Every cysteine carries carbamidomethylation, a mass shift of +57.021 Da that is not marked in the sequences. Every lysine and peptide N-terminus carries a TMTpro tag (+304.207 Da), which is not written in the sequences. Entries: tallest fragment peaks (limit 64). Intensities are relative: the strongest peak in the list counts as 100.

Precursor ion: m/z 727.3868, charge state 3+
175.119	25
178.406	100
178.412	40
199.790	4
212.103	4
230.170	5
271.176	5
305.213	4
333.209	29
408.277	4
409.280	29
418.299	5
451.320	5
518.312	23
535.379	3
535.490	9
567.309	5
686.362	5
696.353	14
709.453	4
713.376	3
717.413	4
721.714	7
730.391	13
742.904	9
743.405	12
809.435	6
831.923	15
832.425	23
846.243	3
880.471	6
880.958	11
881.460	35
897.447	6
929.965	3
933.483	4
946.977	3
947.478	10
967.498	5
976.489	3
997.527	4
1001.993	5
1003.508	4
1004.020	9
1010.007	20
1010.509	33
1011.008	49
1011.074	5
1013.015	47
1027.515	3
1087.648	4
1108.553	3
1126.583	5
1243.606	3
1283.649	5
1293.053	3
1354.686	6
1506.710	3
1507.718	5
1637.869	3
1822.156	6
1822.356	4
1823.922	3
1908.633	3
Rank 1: DFELASAQQRPDMVLR - high, 99%
Molecular formula: C88[13C]7H155N25[15N]2O29S
Calculated mass: 2179.1380 Da
Error: +0.2 ppm
From protein: TBC1 domain family member 20 (TBC1D20, Q96BZ9)
Residues: 327-342
Species: Homo sapiens
Neutral mass: 2179.139 Da
Ion assignments: y1 (175.119), y4 (518.312), y6 (730.391), y12²⁺ (686.362), y13²⁺ (742.904), y15²⁺ (880.958), b2 (567.309), b3 (696.353), b4 (809.435), b5 (880.471), b6 (967.498), b12²⁺ (831.923), b13²⁺ (897.447), b14²⁺ (946.977), y2-NH3 (271.176), y8-NH3 (997.527), y11-NH3 (1283.649), y12-NH3 (1354.686), precursor-NH3³⁺ (721.714), tag ion (305.213), y13²⁺ iso1 (743.405), b12²⁺ iso1 (832.425)

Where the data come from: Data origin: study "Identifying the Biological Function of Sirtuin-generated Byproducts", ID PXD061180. Species: Homo sapiens. Sample conditions: strain: HCT116; material: cell lysate; extract: soluble fraction after 48-58 °C heat gradient; multiplexed treatments: water control, O-acetyl-ADP-ribose, ADP-ribose, nicotinamide, NAD, AMP (1 mM each). enzyme=trypsin. The mass spectrometer used was Orbitrap Fusion Lumos, with HCD as the fragmentation method.